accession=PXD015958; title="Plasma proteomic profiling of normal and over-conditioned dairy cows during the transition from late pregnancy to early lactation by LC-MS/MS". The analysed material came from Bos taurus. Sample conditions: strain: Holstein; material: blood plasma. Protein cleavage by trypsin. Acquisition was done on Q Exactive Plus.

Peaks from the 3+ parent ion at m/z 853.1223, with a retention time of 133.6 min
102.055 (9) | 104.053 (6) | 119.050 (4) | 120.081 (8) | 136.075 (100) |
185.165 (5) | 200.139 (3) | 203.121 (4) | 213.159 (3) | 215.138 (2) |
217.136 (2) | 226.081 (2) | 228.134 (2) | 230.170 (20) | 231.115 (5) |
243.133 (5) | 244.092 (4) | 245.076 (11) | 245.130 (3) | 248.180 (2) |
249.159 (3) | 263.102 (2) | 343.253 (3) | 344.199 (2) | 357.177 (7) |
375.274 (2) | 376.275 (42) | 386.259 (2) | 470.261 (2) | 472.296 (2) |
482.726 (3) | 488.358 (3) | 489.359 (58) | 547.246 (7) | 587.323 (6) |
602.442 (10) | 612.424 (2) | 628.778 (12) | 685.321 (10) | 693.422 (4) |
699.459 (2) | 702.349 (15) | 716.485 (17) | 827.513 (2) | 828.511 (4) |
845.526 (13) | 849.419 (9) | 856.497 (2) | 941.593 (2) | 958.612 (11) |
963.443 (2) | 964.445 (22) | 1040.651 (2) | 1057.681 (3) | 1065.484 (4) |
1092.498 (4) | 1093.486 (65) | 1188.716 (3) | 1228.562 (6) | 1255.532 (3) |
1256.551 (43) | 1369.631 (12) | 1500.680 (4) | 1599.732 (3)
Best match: (tmt)-LEDDFDEYIMVIENIIK(tmt)
Reliability: 99%
Modifications: a TMT 6/10/11-plex tag on the N-terminus and a TMT 6/10/11-plex tag on K17
Molecular formula: C111[13C]8H187N21[15N]2O36S
Theoretical neutral mass: 2556.3439 Da
Error: +0.5 ppm
Protein: Complement C3 (C3, Q2UVX4)
Location: 1552-1568
Organism: Bos taurus
Residues whose order the peaks leave open: none
Fragment annotation: E immonium 102.055, M immonium 104.053, F immonium 120.081, Y immonium 136.075, int. VI-CO 185.165, int. NI-CO 200.139, int. MV-CO 203.121, int. VI 213.159, int. IE-CO 215.138, int. IM-CO 217.136, int. EN-H2O 226.081, int. NI 228.134, whole tag 230.170, int. MV 231.115, int. IE 243.133, int. EN 244.092, int. ED 245.076, int. IM 245.130, int. DF 263.102, b1 343.253, int. IMV 344.199, int. IEN 357.177, y1 376.275, int. IENI 470.261, b2 472.296, y2 489.359, b3 587.323, y3 602.442, y4-NH3 699.459, b4 702.349, y4 716.485, y5-H2O 827.513, y5 845.526, b5 849.419, y6-NH3 941.593, y6 958.612, b6 964.445, y7-NH3 1040.651, y7 1057.681, b7 1093.486, y8 1188.716, a8 1228.562, b8 1256.551, b9 1369.631, b10 1500.680, b11 1599.732